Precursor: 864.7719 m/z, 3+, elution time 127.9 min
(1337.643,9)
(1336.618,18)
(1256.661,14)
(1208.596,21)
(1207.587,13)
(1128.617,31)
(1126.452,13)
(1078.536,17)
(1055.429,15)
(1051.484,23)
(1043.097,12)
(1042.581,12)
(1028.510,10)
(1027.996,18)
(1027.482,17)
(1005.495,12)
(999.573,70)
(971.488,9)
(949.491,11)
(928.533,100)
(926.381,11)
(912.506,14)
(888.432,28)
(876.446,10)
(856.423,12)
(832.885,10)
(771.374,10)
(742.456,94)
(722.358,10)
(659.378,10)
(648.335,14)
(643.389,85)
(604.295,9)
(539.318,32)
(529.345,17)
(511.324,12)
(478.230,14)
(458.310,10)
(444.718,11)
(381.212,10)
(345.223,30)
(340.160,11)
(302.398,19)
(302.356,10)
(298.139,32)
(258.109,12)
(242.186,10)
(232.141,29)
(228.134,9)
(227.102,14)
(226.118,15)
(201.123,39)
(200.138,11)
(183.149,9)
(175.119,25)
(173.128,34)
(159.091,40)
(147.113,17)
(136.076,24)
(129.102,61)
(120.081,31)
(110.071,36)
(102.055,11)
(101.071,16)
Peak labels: 175.119 = y(1) | 232.141 = y(2) | 345.223 = y(3) | 458.310 = y(4) | 529.345 = y(5) | 643.389 = y(6) | 742.456 = y(7) | 928.533 = y(8) | 999.573 = y(9) | 1128.617 = y(10) | 1256.661 = y(11) | 1027.482 = y(18)++ | 242.186 = b(2) | 539.318 = b(5) | 949.491 = b(9) | 1078.536 = b(10) | 1207.587 = b(11) | 604.295 = b(11)++ | 1336.618 = b(12) | 832.885 = b(15)++ | 511.324 = a(5) | 227.102 = PE internal | 258.109 = EQ internal | 298.139 = PEA internal | 101.071 = immonium Q | 102.055 = immonium E | 159.091 = immonium W | 1027.996 = y(18)++ M+1 | 1028.510 = y(18)++ M+2 | 1337.643 = b(12) M+1
Matches:
1. KLPEAPPSEEEEQEAWVNALLGR | 99%
Formula: C114H178N30O39 | Error: +2.7 ppm | Intensity explained: 58% | Bonds covered: 16 of 22 | Order not fixed by the main ion series: K1-L2, P3-A5, P6-E9

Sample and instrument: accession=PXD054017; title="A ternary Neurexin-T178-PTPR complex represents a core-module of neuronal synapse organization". Species listed for the study: Mus musculus and Rattus norvegicus. Conditions of this sample: material: brain membrane fraction; treatment: none (input membranes); method: Q Exactive HF-X, HCD top25. Digestion: trypsin. The data were collected using HCD fragmentation.